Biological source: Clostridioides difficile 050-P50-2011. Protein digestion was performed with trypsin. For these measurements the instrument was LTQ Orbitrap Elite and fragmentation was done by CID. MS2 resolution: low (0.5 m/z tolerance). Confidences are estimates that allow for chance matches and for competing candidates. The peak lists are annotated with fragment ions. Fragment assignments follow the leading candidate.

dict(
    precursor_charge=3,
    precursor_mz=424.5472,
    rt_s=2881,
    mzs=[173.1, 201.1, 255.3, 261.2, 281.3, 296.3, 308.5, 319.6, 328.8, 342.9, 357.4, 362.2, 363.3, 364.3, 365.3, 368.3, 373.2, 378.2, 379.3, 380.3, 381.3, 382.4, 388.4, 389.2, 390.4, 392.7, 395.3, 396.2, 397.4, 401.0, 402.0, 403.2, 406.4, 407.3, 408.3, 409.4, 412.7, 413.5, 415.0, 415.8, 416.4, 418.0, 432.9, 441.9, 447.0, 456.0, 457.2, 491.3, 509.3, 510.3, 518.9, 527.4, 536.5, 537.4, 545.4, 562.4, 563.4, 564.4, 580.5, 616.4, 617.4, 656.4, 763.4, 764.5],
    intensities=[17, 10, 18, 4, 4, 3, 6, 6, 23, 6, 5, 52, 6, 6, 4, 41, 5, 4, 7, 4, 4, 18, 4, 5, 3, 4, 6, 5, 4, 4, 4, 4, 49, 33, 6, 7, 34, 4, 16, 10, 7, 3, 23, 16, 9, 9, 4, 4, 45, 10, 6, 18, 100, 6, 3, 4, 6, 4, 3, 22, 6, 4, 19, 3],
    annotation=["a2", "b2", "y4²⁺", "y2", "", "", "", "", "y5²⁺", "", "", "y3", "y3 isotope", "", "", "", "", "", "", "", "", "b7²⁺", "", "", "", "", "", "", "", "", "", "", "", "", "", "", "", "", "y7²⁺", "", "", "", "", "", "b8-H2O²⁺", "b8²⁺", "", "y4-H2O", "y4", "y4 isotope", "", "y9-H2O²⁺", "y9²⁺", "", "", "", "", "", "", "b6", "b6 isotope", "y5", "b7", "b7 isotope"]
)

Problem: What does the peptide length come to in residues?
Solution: 11 residues long.

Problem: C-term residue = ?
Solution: Lysine (K)

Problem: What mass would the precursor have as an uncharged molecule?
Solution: 1270.620 Da [(m/z − 1.00728) × 3].

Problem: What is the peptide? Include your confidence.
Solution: SIKDGDFFTNK
Confidence: 99%

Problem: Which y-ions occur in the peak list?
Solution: y2, y3, y4, y5, y7 and y9.